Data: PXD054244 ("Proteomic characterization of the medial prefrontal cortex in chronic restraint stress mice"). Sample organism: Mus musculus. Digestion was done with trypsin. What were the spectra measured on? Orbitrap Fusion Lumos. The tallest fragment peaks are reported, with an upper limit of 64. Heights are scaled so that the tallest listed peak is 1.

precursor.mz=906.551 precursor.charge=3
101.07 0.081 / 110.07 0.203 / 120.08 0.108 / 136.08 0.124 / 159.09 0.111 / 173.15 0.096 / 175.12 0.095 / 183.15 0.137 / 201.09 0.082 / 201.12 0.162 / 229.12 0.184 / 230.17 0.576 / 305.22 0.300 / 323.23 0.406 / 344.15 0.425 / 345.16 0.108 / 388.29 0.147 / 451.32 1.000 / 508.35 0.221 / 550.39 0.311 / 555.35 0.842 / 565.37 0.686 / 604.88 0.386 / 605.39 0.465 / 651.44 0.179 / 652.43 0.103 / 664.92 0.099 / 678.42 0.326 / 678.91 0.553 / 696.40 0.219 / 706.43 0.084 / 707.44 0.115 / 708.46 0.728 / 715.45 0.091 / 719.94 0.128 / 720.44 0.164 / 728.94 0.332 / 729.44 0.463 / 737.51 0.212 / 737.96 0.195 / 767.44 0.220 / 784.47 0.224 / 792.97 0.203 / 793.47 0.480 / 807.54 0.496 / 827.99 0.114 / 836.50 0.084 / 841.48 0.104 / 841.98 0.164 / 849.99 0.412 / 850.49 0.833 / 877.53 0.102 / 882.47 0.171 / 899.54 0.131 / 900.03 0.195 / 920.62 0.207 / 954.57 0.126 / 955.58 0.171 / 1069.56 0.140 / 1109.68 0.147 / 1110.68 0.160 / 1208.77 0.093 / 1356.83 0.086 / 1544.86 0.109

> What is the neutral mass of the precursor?
Computed: 2716.631 Da. Method: (m/z − 1.00728) × 3.

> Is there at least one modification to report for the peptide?
Yes. Reportable: a TMTpro tag on the N-terminus, a TMTpro tag on K1 and a TMTpro tag on K17.

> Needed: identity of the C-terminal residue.
Lysine, symbol K.

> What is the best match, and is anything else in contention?
[TMTpro]-K[TMTpro]LGSDVFTQNVIVGTVK[TMTpro]
Posterior probability: 99%

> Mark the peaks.
451.32 y1+
550.39 y2+
651.44 y3+
708.46 y4+
807.54 y5+
920.62 y6+
1109.68 b5+
555.35 b5++
1208.77 b6+
604.88 b6++
678.42 b7++
728.94 b8++
792.97 b9++
849.99 b10++
899.54 b11++
719.94 b8-H2O++
720.44 b8-NH3++
841.48 b10-NH3++
101.07 imm(Q)
120.08 imm(F)
305.22 cleaved tag
605.39 b6++ isotope
729.44 b8++ isotope
841.98 b10-NH3++ isotope
850.49 b10++ isotope
900.03 b11++ isotope
1110.68 b5+ isotope

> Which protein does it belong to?
Calcium-independent phospholipase A2-gamma (Pnpla8, Q8K1N1), residues 502 to 518.

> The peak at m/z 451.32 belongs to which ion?
The m/z 451.32 peak is y1+, meaning the last residue (K), charge 1+.

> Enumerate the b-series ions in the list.
b5, b6, b7, b8, b9, b10 and b11.

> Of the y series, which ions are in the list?
y1, y2, y3, y4, y5 and y6.